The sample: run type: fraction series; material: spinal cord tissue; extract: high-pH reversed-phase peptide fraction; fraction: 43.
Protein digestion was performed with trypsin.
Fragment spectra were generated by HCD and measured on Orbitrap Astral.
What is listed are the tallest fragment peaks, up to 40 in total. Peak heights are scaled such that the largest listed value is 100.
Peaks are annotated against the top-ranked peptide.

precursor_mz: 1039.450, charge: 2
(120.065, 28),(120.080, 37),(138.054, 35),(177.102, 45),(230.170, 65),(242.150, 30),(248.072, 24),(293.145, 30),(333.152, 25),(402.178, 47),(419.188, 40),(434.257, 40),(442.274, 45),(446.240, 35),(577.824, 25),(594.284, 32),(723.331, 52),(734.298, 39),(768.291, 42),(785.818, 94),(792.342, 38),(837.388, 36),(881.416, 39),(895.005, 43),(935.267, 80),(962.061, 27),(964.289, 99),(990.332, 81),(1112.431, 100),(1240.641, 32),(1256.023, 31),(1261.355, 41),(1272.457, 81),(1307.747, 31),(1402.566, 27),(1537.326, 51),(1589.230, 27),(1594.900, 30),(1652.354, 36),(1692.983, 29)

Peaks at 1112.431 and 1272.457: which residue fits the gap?
The spacing comes out at 160.026. That corresponds to cysteine (C) with carbamidomethylation, residue mass 160.031.

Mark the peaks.
120.065,y1 +T
434.257,b1 +[+304.2071]-E
594.284,b2 +C[+57.0215]
723.331,b3 +E
837.388,b4 +N
1112.431,b6 +C[+57.0215]D
1272.457,b7 +C[+57.0215]
402.178,internal C[+57.0215]LQ
446.240,internal LQGF
120.080,F immonium

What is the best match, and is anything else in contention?
[+304.2071]-EC[+57.0215]ENC[+57.0215]DC[+57.0215]LQGFQLT
Probability: 99%

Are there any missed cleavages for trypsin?
None.

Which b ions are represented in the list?
b1, b2, b3, b4, b6 and b7.

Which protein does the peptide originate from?
Tubulin beta-3 chain (TUBB3, Q13509), residues 123 to 136.